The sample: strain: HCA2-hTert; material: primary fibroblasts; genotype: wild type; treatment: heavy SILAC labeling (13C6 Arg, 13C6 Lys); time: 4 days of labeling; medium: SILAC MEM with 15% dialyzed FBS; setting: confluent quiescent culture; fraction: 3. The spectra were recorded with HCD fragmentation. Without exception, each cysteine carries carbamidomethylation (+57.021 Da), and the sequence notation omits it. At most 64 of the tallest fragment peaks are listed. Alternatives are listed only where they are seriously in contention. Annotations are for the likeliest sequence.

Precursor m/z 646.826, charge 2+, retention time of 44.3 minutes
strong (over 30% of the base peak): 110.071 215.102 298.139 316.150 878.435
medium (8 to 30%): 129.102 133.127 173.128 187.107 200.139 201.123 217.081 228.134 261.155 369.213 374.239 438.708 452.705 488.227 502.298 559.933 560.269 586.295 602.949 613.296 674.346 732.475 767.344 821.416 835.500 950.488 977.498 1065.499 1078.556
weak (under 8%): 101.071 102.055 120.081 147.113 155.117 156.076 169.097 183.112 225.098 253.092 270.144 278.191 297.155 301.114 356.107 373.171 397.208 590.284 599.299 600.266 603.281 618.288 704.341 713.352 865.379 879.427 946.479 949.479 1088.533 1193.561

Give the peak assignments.
immonium Q = 101.071, immonium F = 120.081, y1-H2O = 129.102, y1 = 147.113, internal TV-CO = 173.128, internal TV-H2O = 183.112, a2 = 187.107, internal IN-CO = 200.139, internal TV = 201.123, b2 = 215.102, internal DT = 217.081, internal IN = 228.134, y2 = 261.155, b3-H2O = 298.139, internal GDQ = 301.114, b3 = 316.150, internal DTVG = 373.171, y3 = 374.239, b4-H2O = 397.208, y4 = 502.298, y6 = 674.346, y7 = 821.416, y8 = 878.435, y9 = 977.498, y10 = 1078.556

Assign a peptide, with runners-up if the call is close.
VDTVGFGDQINK [0.99]

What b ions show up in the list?
b2 and b3.

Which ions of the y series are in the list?
y1, y2, y3, y4, y6, y7, y8, y9 and y10.

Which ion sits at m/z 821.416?
The peak at m/z 821.416 is the ion y7, which here means the last 7 residues (FGDQINK), charge 1+.

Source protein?
Septin-11 (SEPTIN11, Q9NVA2), residues 99 to 110.